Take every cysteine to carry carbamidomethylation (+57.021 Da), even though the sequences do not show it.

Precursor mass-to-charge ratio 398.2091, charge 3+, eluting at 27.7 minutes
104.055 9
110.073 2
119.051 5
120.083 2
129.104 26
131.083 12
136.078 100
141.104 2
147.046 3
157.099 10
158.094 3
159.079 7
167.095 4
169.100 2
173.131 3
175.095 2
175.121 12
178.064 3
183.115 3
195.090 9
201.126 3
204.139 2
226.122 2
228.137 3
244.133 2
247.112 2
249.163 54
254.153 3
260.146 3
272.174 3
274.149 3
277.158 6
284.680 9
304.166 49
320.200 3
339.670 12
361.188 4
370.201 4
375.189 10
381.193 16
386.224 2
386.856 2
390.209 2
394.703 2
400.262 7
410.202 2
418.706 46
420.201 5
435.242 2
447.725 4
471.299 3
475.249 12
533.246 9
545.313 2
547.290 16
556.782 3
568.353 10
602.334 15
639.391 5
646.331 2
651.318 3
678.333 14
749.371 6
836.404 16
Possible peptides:
1. NAIDKSEYPR [0.99]
PTMs: none
Elemental formula: C51H81N15O18
Bonds covered: 6 of 9
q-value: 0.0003
Neutral mass: 1191.605 Da
Interpreted peaks:
y1 175.12
y2 272.17
y3 435.24
y5 651.32
y6^2 390.21
y7^2 447.73
a2 158.09
imm Y 136.08

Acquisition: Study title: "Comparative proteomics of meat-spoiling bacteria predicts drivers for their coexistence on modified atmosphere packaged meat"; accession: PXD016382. Conditions of this sample: material: bacterial cells; medium: meat simulation medium; time: exponential growth phase. The peptides result from digestion with trypsin. Acquisition details: instrument Q Exactive HF-X, fragmentation HCD.